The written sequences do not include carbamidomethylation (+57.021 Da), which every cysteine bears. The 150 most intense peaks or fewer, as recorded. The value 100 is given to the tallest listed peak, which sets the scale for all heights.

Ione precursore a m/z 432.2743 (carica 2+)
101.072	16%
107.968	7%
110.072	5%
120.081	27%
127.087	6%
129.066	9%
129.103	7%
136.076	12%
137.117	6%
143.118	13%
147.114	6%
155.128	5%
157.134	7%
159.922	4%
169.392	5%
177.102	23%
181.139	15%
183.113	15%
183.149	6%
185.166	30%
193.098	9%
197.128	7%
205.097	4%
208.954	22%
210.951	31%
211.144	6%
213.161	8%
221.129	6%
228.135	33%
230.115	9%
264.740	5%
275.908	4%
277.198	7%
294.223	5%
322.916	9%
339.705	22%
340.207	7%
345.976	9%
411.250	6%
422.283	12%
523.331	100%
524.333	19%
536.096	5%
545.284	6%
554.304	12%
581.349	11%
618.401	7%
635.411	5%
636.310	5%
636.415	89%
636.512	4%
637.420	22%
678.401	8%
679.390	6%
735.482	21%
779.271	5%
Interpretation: GAVITQIR[Label:13C(6)]
Posterior probability: 99%
Next best: n/a
Modified residues: a heavy SILAC label on R8; Formula: C31[13C]6H68N12O11; Precursor error: +1.0 ppm; Bonds covered: 6 of 7; Protein: Vigilin (HDLBP, Q00341); Residues: 1072-1079; Taxon: Homo sapiens; Stretches of unproven order: G1-A2
Fragment ions: 101.072 [a2], 129.066 [b2], 181.139 [y1], 185.166 [internal VI-CO], 213.161 [internal VI], 228.135 [b3], 230.115 [internal TQ], 277.198 [y2-NH3], 294.223 [y2], 422.283 [y3], 523.331 [y4], 524.333 [y4 13C], 618.401 [y5-H2O], 636.415 [y5], 637.420 [y5 13C], 735.482 [y6]

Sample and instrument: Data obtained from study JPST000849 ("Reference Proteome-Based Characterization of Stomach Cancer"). Biological source: Homo sapiens. The sample: strain: MKN-45; material: cells; health: stomach cancer; fraction: fraction 7. The protease used was trypsin. Setup: Q Exactive, HCD.